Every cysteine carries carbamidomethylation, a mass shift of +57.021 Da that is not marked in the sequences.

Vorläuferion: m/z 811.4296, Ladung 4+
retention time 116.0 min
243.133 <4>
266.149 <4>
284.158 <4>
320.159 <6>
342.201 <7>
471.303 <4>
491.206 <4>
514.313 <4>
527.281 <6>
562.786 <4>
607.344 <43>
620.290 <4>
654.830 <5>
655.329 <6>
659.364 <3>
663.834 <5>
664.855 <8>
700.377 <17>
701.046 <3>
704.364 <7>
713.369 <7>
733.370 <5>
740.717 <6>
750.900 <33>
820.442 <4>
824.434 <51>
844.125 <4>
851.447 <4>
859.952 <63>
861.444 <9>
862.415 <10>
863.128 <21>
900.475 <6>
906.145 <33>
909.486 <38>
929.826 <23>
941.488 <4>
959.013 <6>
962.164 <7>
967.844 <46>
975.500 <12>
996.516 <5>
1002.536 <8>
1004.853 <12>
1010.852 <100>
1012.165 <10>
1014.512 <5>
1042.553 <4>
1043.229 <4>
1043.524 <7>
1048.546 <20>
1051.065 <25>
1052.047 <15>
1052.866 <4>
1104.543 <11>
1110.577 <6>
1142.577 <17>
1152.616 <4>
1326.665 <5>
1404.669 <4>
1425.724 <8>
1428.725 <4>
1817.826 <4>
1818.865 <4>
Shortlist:
* VLENAEGARTTPSVVAFTADGERLVGMPAKR: 99%
Elemental formula: C139H232N42O45S; Monoisotopic mass: 3241.6877 Da; Precursor error: +0.5 ppm; Explained intensity: 81%
Peak labels: {"int LE": 243.13, "int PSV-18": 266.15, "int PSV": 284.16, "int AFT": 320.16, "b3": 342.20, "y4": 471.30, "y9^2+": 514.31, "b5": 527.28, "b11-18^2+": 562.79, "y11^2+": 607.34, "b13-18^2+": 654.83, "b13-18^2+ isotope": 655.33, "y6": 659.36, "b13^2+": 663.83, "y12^2+": 664.86, "y13^2+": 700.38, "y20^3+": 701.05, "b14-18^2+": 704.36, "b14^2+": 713.37, "y14^2+": 750.90, "y23^3+": 820.44, "y15^2+": 824.43, "y24^3+": 844.13, "y16-17^2+": 851.45, "y16^2+": 859.95, "y25^3+": 863.13, "y17-18^2+": 900.48, "y26^3+": 906.15, "y17^2+": 909.49, "y27^3+": 929.83, "y18^2+": 959.01, "y28^3+": 967.84, "y19^2+": 1002.54, "y29^3+": 1010.85, "y20-17^2+": 1042.55, "y30^3+": 1048.55, "y20^2+": 1051.07, "b11": 1142.58, "b13": 1326.67, "b14": 1425.72}

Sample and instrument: Species in the dataset: Homo sapiens and Mus musculus. The protein sample was treated with trypsin for digestion. Instrument of acquisition: Q Exactive.